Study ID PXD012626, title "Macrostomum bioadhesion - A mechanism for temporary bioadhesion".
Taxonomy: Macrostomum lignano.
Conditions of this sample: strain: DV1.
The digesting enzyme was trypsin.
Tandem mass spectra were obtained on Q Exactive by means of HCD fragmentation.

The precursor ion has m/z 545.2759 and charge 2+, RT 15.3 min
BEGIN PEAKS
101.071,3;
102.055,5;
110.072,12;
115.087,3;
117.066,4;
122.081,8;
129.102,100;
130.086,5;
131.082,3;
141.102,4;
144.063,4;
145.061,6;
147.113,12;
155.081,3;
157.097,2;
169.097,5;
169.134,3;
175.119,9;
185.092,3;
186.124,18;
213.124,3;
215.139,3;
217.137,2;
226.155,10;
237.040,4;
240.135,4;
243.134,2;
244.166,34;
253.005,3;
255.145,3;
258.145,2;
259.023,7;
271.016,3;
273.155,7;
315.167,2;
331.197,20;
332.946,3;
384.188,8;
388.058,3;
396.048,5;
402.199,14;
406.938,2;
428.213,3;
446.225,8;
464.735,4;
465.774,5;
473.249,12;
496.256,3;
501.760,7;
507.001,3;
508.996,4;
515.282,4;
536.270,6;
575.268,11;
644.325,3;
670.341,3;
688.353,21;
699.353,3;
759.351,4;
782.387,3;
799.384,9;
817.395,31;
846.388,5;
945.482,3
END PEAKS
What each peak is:
147.113,y1+ +K
244.166,y2+ +P
331.197,y3+ +S
446.225,y4+ +D
575.268,y5+ +E
688.353,y6+ +L
817.395,y7+ +E
945.482,y8+ +K
473.249,y8++
501.760,y9++ +G
145.061,b2+ +SG
273.155,b3+ +K
402.199,b4+ +E
515.282,b5+ +L
258.145,b5++
644.325,b6+ +E
759.351,b7+ +D
846.388,b8+ +S
129.102,y1-H2O+
130.086,y1-NH3+
226.155,y2-H2O+
428.213,y4-H2O+
670.341,y6-H2O+
799.384,y7-H2O+
464.735,y8-NH3++
255.145,b3-H2O+
384.188,b4-H2O+
117.066,a2+
536.270,p-H2O++
157.097,internal-SP-CO
185.092,internal-SP
186.124,internal-GK
215.139,internal-EL-CO
243.134,internal-EL
315.167,internal-GKE
102.055,immonium E
Interpretation: SGKELEDSPK
Confidence: high
Mods: none | Molecular formula: C45H76N12O19 | Monoisotopic mass: 1088.5350 Da | Precursor error: +2.1 ppm | Bond coverage: 9 of 9 | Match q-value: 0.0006 | Residues the ladder does not order: none